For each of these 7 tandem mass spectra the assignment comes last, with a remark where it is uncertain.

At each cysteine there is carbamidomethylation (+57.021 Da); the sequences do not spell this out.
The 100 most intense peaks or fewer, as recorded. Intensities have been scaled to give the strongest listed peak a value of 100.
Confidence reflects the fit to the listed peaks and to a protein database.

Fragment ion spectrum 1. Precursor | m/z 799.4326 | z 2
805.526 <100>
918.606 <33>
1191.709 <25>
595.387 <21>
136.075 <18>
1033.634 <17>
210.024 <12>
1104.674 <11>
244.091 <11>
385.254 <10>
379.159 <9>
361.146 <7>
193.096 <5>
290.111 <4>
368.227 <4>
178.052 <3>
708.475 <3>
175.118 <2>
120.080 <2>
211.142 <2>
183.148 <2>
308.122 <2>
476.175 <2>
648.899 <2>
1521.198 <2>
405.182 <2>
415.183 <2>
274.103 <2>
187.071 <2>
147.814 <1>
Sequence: ADGYSADLPLPLPIR [99%]
Molecular formula: C73H116N18O22
Bonds covered: 11 of 14
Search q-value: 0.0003
Termini: one end was not made by the enzyme
Residues whose order the peaks leave open: A1-D2, P11-L12, P13-I14
Explained peaks: 805.53 = y7; 918.61 = y8; 1191.71 = y11; 595.39 = y5; 136.08 = imm Y; 1033.63 = y9; 1104.67 = y10; 244.09 = b3; 385.25 = y3; 379.16 = internal-GYSA; 290.11 = internal-GYS-H2O; 368.23 = y3-NH3; 708.48 = y6; 175.12 = y1; 211.14 = internal-LP; 183.15 = internal-LP-CO; 308.12 = internal-GYS; 476.18 = b5-H2O; 274.10 = internal-SAD; 187.07 = b2

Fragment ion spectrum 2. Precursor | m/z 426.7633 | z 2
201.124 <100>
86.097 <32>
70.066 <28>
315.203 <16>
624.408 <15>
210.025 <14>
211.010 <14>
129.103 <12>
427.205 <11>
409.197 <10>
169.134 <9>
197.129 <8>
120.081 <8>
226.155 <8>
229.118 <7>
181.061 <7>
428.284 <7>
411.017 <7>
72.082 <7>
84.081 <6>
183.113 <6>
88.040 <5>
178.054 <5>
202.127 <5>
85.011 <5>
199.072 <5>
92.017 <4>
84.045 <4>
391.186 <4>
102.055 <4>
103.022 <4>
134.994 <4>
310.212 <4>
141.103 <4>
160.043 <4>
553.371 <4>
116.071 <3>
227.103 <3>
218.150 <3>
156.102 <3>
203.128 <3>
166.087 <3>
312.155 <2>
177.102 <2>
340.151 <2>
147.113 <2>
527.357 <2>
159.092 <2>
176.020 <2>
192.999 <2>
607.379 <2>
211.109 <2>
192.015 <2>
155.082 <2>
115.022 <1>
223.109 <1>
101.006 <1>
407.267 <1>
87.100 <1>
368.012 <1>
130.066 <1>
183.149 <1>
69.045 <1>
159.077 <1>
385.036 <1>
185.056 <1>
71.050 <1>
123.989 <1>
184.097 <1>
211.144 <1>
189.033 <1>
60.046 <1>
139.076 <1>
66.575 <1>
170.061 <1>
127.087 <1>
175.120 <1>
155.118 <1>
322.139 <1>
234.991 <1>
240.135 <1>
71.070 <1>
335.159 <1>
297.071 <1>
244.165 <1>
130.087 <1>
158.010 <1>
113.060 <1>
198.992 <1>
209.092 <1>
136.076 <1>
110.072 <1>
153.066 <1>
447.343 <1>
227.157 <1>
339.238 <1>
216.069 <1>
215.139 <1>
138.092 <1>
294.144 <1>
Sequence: EVPLVPAK [50%]
Explained peaks: 201.12 = a2; 86.10 = imm L/I; 70.07 = imm P; 315.20 = y3; 624.41 = y6; 129.10 = y1-H2O; 169.13 = internal-VP-CO; 197.13 = internal-VP; 229.12 = b2; 72.08 = imm V; 84.08 = imm K-NH3; 202.13 = a2 isotope; 84.05 = imm E-H2O; 102.06 = a1; 310.21 = internal-VPL; 218.15 = y2; 147.11 = y1; 527.36 = y5; 607.38 = y6-NH3; 211.11 = b2-H2O; 407.27 = internal-PLVP; 87.10 = imm L/I isotope; 183.15 = internal-PL-CO; 211.14 = internal-PL; 71.07 = imm P isotope; 130.09 = y1-NH3

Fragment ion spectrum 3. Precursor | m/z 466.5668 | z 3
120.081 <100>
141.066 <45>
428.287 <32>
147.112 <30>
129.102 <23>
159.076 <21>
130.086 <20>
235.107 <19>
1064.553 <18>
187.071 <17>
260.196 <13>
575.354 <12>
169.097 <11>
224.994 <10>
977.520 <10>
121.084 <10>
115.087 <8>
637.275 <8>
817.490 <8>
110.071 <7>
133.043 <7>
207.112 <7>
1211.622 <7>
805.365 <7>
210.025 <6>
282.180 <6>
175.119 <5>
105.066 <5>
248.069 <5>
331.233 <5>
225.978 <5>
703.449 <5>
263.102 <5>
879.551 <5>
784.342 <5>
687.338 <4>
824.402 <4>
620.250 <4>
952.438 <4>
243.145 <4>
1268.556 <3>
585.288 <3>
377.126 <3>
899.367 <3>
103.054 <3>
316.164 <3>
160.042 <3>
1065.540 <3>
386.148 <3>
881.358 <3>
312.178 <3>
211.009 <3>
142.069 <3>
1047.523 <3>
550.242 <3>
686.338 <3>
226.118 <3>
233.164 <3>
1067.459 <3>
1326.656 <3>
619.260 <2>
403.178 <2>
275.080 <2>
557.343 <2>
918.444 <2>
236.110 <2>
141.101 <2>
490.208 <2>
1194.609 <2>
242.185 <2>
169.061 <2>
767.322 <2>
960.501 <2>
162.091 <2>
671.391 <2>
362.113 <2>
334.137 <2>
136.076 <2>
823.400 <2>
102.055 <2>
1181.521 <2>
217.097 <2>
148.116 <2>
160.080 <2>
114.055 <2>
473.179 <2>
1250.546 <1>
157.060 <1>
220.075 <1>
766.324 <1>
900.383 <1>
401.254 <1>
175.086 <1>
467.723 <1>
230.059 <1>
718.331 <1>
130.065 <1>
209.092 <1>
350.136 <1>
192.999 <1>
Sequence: ADFSCNKFPAIK [99%]
Molecular formula: C63H96N16O18S
Bonds covered: 11 of 11
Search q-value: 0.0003
Termini: one end was not made by the enzyme
Residues whose order the peaks leave open: none
Explained peaks: 120.08 = imm F; 428.29 = y4; 147.11 = y1; 129.10 = y1-H2O; 159.08 = a2; 130.09 = y1-NH3; 235.11 = internal-FS; 1064.55 = y9; 187.07 = b2; 260.20 = y2; 575.35 = y5; 169.10 = internal-PA; 977.52 = y8; 121.08 = imm F isotope; 817.49 = y7; 133.04 = imm C(cam); 207.11 = internal-FS-CO; 1211.62 = y10; 282.18 = internal-PAI; 248.07 = internal-SC; 331.23 = y3; 703.45 = y6; 263.10 = internal-DF; 243.15 = internal-NK; 316.16 = internal-FPA; 1047.52 = y9-NH3; 550.24 = internal-CNKF; 1067.46 = b9; 1326.66 = y11; 403.18 = internal-CNK; 275.08 = internal-CN; 236.11 = internal-FS isotope; 141.10 = internal-PA-CO; 490.21 = internal-SCNK; 242.19 = y2-H2O; 169.06 = b2-H2O; 960.50 = y8-NH3; 362.11 = internal-SCN; 334.14 = b3; 217.10 = internal-FS-H2O; 148.12 = y1 isotope; 160.08 = a2 isotope; 220.08 = internal-SC-CO; 230.06 = internal-SC-H2O; 350.14 = internal-DFS

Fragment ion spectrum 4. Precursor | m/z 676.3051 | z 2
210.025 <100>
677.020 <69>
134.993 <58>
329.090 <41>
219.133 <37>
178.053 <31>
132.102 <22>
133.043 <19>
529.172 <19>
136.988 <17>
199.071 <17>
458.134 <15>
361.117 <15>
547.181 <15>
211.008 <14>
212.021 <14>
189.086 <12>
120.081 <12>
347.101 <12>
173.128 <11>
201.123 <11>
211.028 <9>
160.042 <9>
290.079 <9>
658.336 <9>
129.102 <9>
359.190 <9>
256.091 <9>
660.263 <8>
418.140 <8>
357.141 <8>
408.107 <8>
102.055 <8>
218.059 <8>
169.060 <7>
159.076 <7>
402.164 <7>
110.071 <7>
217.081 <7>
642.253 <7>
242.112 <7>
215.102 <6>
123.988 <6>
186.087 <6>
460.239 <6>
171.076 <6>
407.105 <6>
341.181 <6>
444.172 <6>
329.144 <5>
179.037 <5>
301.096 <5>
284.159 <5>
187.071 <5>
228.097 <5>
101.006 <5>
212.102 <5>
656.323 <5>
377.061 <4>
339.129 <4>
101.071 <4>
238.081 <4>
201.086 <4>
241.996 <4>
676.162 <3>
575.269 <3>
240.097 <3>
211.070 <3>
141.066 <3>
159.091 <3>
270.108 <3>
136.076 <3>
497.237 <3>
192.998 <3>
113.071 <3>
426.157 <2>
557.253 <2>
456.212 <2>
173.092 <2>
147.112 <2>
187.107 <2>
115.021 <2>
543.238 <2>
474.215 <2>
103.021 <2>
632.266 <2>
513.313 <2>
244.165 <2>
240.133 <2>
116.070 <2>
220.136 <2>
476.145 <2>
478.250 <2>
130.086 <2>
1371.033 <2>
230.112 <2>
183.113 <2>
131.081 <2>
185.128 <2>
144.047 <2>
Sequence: EGCEAIVDTGTSL [99%]
Molecular formula: C54H90N14O24S
Bonds covered: 8 of 12
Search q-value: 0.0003
Termini: one end was not made by the enzyme
Residues whose order the peaks leave open: E1-G2, V7-D8, T9-T11
Explained peaks: 329.09 = b3-H2O; 219.13 = y2; 132.10 = y1; 133.04 = imm C(cam); 529.17 = b5-H2O; 458.13 = b4-H2O; 361.12 = internal-CEA; 547.18 = b5; 347.10 = b3; 201.12 = y2-H2O; 359.19 = y4-H2O; 660.26 = b6; 418.14 = internal-GCEA; 102.06 = a1; 169.06 = b2-H2O; 159.08 = a2; 642.25 = b6-H2O; 460.24 = y5-H2O; 187.07 = b2; 575.27 = y6-H2O; 632.27 = a6; 220.14 = y2 isotope; 476.15 = b4; 478.25 = y5

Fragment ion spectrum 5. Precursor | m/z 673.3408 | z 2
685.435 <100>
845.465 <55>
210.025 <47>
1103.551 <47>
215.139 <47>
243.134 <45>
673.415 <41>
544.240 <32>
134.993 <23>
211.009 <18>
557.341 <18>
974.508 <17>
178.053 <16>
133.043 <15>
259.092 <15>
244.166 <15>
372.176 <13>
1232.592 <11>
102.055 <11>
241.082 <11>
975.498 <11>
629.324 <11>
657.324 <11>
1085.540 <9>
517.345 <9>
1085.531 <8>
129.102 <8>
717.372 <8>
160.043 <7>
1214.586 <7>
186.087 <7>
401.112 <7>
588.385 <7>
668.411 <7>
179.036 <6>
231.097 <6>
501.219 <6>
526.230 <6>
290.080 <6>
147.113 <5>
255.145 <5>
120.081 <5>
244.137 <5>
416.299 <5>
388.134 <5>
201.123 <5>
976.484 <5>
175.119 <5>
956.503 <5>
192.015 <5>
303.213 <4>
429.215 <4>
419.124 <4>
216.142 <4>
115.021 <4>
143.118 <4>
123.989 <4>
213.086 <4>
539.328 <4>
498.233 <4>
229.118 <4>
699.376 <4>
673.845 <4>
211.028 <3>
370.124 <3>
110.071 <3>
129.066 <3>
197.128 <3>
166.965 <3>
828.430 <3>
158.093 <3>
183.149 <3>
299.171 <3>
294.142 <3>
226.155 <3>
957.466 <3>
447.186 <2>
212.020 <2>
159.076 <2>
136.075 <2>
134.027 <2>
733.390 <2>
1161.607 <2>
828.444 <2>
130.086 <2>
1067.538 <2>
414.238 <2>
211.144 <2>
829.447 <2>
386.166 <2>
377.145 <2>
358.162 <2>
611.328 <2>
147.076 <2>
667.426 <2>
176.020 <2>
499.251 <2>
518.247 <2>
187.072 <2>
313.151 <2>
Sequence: LEEECPATLRK [99%]
Molecular formula: C56H96N16O20S
Bonds covered: 10 of 10
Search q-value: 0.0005
Termini: one end was not made by the enzyme
Residues whose order the peaks leave open: none
Explained peaks: 685.44 = y6; 845.47 = y7; 1103.55 = y9; 215.14 = a2; 243.13 = b2; 974.51 = y8; 133.04 = imm C(cam); 259.09 = internal-EE; 372.18 = b3; 1232.59 = y10; 102.06 = imm E; 241.08 = internal-EE-H2O; 1085.54 = y9-H2O; 517.35 = y4; 129.10 = y1-H2O; 1214.59 = y10-H2O; 401.11 = internal-EEC-H2O; 588.39 = y5; 668.41 = y6-NH3; 231.10 = internal-EE-CO; 501.22 = b4; 290.08 = internal-EC; 147.11 = y1; 244.14 = b2 isotope; 416.30 = y3; 388.13 = internal-EEE; 956.50 = y8-H2O; 303.21 = y2; 419.12 = internal-EEC; 216.14 = a2 isotope; 539.33 = internal-PATLR; 370.12 = internal-EEE-H2O; 828.44 = y7-NH3; 130.09 = y1-NH3; 829.45 = y7-NH3 isotope; 667.43 = y6-H2O

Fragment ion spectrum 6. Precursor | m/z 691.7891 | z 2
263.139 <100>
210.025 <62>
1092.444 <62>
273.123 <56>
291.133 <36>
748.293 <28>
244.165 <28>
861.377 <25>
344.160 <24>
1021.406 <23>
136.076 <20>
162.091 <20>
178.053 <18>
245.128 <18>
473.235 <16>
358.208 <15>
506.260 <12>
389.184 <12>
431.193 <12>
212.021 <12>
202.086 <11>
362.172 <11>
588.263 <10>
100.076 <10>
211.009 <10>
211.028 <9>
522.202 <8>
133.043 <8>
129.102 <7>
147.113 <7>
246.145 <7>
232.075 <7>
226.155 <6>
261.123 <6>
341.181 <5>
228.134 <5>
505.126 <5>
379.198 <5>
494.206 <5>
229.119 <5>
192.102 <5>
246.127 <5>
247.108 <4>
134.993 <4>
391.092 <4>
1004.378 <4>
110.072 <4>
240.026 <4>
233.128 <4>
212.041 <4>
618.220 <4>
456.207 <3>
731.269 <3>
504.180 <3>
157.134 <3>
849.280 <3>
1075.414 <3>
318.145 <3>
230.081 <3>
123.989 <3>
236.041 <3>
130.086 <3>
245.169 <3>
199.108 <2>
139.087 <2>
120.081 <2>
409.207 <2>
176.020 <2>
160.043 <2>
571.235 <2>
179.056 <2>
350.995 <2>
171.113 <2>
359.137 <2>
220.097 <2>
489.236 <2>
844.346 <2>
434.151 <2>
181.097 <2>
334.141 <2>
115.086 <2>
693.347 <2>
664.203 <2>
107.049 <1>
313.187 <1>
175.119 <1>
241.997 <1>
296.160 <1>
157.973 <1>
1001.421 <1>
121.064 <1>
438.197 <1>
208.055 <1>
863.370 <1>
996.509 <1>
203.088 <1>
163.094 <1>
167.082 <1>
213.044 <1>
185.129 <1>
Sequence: (+26.02)-YTACLCDDNPK [85%]
Bonds covered: 9 of 10
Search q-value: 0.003
Residues whose order the peaks leave open: Y1-T2
Explained peaks: 263.14 = a2; 1092.44 = y9; 273.12 = b2-H2O; 291.13 = b2; 748.29 = y6; 244.17 = y2; 861.38 = y7; 344.16 = b3-H2O; 1021.41 = y8; 136.08 = imm Y; 162.09 = a1; 473.24 = y4; 358.21 = y3; 431.19 = y7^2+; 362.17 = b3; 588.26 = y5; 522.20 = b4; 133.04 = imm C(cam); 129.10 = y1-H2O; 147.11 = y1; 232.08 = internal-AC; 226.16 = y2-H2O; 341.18 = y3-NH3; 494.21 = a4; 391.09 = internal-CDD; 1004.38 = y8-NH3; 456.21 = y4-NH3; 731.27 = y6-NH3; 1075.41 = y9-NH3; 130.09 = y1-NH3; 245.17 = y2 isotope; 571.24 = y5-NH3; 844.35 = y7-NH3; 434.15 = internal-CLC; 163.09 = a1 isotope

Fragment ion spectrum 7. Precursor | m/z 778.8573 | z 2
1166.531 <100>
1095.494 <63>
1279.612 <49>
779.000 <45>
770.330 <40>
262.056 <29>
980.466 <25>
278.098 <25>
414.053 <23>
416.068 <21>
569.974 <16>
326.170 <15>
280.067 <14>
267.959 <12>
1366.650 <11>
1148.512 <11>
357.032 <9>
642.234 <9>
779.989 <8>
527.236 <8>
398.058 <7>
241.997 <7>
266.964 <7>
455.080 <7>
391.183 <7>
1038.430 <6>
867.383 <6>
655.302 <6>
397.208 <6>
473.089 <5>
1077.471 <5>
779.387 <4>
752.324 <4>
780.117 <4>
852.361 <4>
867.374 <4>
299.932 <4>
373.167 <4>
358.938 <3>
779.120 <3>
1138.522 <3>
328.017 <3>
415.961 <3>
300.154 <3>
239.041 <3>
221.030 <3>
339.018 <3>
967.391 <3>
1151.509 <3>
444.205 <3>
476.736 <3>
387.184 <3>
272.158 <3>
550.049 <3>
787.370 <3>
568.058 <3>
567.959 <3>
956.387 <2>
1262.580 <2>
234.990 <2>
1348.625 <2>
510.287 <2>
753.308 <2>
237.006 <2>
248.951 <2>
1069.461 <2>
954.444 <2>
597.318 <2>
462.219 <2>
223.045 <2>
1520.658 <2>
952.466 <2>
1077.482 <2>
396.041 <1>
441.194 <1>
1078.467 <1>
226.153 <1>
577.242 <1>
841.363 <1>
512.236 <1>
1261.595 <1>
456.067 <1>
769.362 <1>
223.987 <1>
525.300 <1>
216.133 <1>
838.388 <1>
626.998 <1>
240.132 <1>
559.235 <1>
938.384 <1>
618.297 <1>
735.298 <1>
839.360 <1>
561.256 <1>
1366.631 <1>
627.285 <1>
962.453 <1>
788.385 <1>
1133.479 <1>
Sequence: KPADDQDPIDALSGD [99%]
Molecular formula: C64H101N17O28
Bonds covered: 9 of 14
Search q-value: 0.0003
Termini: one end was not made by the enzyme
Residues whose order the peaks leave open: K1-P2, A3-Q6, G14-D15
Explained peaks: 1166.53 = b11; 1095.49 = b10; 1279.61 = b12; 770.33 = b7; 980.47 = b9; 278.10 = y3; 326.17 = internal-DPI; 1366.65 = b13; 1148.51 = b11-H2O; 642.23 = internal-PADDQD; 391.18 = y4; 867.38 = b8; 655.30 = b6; 397.21 = internal-PIDA; 752.32 = b7-H2O; 373.17 = y4-H2O; 300.15 = internal-IDA; 444.21 = y5-H2O; 387.18 = internal-DALS; 272.16 = internal-ALS; 1262.58 = b12-NH3; 1348.63 = b13-H2O; 510.29 = internal-PIDAL; 753.31 = b7-NH3; 462.22 = y5; 952.47 = a9; 1077.48 = b10-H2O; 441.19 = internal-DPID; 226.15 = b2; 577.24 = y6; 1261.60 = b12-H2O; 559.24 = y6-H2O; 962.45 = b9-H2O

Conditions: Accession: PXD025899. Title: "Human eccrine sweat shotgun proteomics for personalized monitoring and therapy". The sample analysed here came from Homo sapiens. Digestion enzyme: trypsin. Which instrument? Q Exactive Plus. Multiply charged fragments may be listed at their singly charged m/z, since the data were charge-deconvoluted.